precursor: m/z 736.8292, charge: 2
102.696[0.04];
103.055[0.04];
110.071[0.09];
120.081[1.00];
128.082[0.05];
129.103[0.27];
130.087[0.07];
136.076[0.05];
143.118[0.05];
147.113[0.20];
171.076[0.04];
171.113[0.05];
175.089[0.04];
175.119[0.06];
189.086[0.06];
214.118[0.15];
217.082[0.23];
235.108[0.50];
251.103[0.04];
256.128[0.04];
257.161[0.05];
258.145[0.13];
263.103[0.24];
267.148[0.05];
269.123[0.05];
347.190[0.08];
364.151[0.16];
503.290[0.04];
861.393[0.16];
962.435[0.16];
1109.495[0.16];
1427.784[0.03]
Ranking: {"TDFFTGGEDGVAEK": "very high"}
Theoretical neutral mass: 1471.6467 Da; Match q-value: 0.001; From protein: Nuclear migration protein nudC (NUDC, H0YRU5); Location: 45-58; Neutral mass: 1471.644 Da
Matched peaks: 147.11 = y1, 347.19 = y3, 503.29 = y5, 861.39 = y9, 962.44 = y10, 1109.50 = y11, 217.08 = b2, 364.15 = b3, 129.10 = y1-H2O, 130.09 = y1-NH3, 258.15 = y2-H2O, 189.09 = a2, 143.12 = VA-CO internal, 171.11 = VA internal, 235.11 = DF-CO internal, 263.10 = DF internal, 120.08 = imm F

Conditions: Sample species: Taeniopygia guttata. Gonads dounced in RIPA buffer, 150 µg protein run on NuPAGE gel, 4 molecular-weight fractions per sample, in-gel trypsin digestion, StageTip desalting; EASY-nLC 1200 C18 215-min gradient, Q Exactive HF Top20 DDA, MaxQuant LFQ. Experimental condition: run type: fraction series; extract: RIPA buffer protein extract, SDS-PAGE in-gel tryptic digest. Proteins were proteolysed with trypsin. Frag. method: HCD.